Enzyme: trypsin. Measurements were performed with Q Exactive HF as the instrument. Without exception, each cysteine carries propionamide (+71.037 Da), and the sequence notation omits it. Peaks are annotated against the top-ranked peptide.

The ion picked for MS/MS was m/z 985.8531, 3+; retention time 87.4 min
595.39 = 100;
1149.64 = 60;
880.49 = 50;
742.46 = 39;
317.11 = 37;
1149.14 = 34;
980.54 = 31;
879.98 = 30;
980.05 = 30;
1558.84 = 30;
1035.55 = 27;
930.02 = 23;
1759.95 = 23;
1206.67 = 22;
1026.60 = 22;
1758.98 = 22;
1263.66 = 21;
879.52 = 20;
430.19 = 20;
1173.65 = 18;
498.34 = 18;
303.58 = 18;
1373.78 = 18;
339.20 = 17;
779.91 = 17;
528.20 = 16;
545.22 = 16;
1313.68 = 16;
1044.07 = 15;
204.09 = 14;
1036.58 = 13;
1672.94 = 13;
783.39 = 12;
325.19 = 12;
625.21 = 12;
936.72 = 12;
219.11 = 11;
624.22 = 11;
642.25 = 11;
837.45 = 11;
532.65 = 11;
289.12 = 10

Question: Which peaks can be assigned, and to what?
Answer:
| m/z | ion |
|---|---|
| 498.34 | y4+ |
| 595.39 | y5+ |
| 742.46 | y6+ |
| 879.52 | y7+ |
| 1026.60 | y8+ |
| 1173.65 | y9+ |
| 1373.78 | y11+ |
| 1558.84 | y13+ |
| 1758.98 | y15+ |
| 879.98 | y15++ |
| 980.05 | y17++ |
| 1044.07 | y18++ |
| 1149.14 | y20++ |
| 1263.66 | y22++ |
| 317.11 | b3+ |
| 430.19 | b4+ |
| 545.22 | b5+ |
| 1035.55 | y18-NH3++ |
| 528.20 | b5-NH3+ |
| 642.25 | b6-NH3+ |
| 289.12 | a3+ |
| 325.19 | internal NPI |
| 339.20 | internal PIQ |
| 1149.64 | y20++ M+1 |

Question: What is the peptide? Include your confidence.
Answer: SDNLDNPIQTVSLGQSLFFHFPPLLR
Match confidence: high, 99%

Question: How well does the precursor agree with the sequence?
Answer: m/z (calc) = 985.8503; error = +2.8 ppm.

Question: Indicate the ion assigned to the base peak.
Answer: Ion: y5+. m/z: 595.39. Corresponds to the last 5 residues (PPLLR), charge 1+.